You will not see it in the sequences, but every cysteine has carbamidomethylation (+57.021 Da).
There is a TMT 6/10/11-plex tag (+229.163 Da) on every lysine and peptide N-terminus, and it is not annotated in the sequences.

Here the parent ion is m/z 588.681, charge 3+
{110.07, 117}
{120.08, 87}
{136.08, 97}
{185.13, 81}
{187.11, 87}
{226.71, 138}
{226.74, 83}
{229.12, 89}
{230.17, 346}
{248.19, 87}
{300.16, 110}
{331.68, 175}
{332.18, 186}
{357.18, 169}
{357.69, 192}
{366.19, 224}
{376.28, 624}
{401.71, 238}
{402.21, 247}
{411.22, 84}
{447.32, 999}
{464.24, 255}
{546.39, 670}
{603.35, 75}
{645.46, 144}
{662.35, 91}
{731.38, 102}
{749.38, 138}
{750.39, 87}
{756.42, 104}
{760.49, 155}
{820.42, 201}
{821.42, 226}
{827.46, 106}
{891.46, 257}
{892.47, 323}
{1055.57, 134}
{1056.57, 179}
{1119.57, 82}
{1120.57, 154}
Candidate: SM(+15.99)PTSAALDVVAK 99%
Mods: oxidation on M2 | Molecular formula: C71[13C]8H136N16[15N]2O24S | Calculated mass: 1762.9905 Da | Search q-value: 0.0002 | Order taken from the database: S1-M2, P3-T4
Fragment annotation:
{110.07, 117} unknown
{120.08, 87} unknown
{136.08, 97} unknown
{185.13, 81} int AL
{187.11, 87} unknown
{226.71, 138} unknown
{226.74, 83} unknown
{229.12, 89} int LD
{230.17, 346} whole tag
{248.19, 87} unknown
{300.16, 110} int ALD
{331.68, 175} unknown
{332.18, 186} unknown
{357.18, 169} int PTSA
{357.69, 192} unknown
{366.19, 224} unknown
{376.28, 624} y1
{401.71, 238} unknown
{402.21, 247} unknown
{411.22, 84} unknown
{447.32, 999} y2
{464.24, 255} b2
{546.39, 670} y3
{603.35, 75} unknown
{645.46, 144} y4
{662.35, 91} b4
{731.38, 102} b5-H2O
{749.38, 138} b5
{750.39, 87} b5+i
{756.42, 104} b6-CH4SO
{760.49, 155} y5
{820.42, 201} b6
{821.42, 226} unknown
{827.46, 106} b7-CH4SO
{891.46, 257} b7
{892.47, 323} unknown
{1055.57, 134} b9-CH4SO
{1056.57, 179} unknown
{1119.57, 82} b9
{1120.57, 154} unknown

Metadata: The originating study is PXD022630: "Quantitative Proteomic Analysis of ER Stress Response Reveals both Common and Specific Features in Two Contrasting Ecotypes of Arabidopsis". The origin of the sample is Arabidopsis thaliana. Recorded for this sample: material: whole seedlings. The digesting enzyme was trypsin. Instrument and fragmentation method: Q Exactive, HCD.